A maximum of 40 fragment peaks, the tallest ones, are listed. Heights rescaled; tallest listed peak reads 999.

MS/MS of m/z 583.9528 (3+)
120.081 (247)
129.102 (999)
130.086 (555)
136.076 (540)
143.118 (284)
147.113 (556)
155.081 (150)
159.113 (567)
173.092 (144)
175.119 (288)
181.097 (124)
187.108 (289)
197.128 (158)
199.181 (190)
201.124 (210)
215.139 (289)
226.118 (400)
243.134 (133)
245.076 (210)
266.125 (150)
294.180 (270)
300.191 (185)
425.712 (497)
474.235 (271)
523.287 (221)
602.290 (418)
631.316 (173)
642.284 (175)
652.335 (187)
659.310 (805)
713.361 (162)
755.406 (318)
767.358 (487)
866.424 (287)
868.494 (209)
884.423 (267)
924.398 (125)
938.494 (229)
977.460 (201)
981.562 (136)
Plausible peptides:
- SRTEQGPQVDETQFK	0.99
Modified residues: none
Molecular formula: C73H116N22O28
Mass error: +2.1 ppm
Backbone bonds with an ion: 9 of 14
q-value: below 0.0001
Protein: Aldehyde dehydrogenase, mitochondrial (Aldh2, P47738)
Species: Mus musculus
Measured neutral mass: 1748.837 Da
Cleavage: one end was not made by the enzyme
Stretches of unproven order: S1-E4, P7-Q8, T12-Q13
Peak annotations: F immonium (120.081) | y1-18 (129.102) | y1-17 (130.086) | y1 (147.113) | int. GP (155.081) | int. PQ (226.118) | int. DE (245.076) | y2 (294.180) | b4 (474.235) | y4 (523.287) | b5 (602.290) | a6 (631.316) | b6-17 (642.284) | y5 (652.335) | b6 (659.310) | y6 (767.358) | y7 (866.424) | b8 (884.423) | y8-17 (977.460)

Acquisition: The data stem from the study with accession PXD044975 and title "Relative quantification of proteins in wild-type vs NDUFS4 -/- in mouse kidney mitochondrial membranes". The sample is from Mus musculus. The study examines how loss of complex I subunit NDUFS4, in a mouse model of Leigh syndrome, affects complex I structure, assembly and function. This dataset gives label-free relative quantification of proteins in kidney mitochondrial membranes from wild-type and ndufs4 knockout littermates, with repeated injections of one sample per genotype. Sample conditions: material: kidney mitochondrial membranes; genotype: wild type; health: healthy; time: age 4-5 weeks. Digestion: trypsin. Recorded with HCD fragmentation (instrument: Q Exactive HF).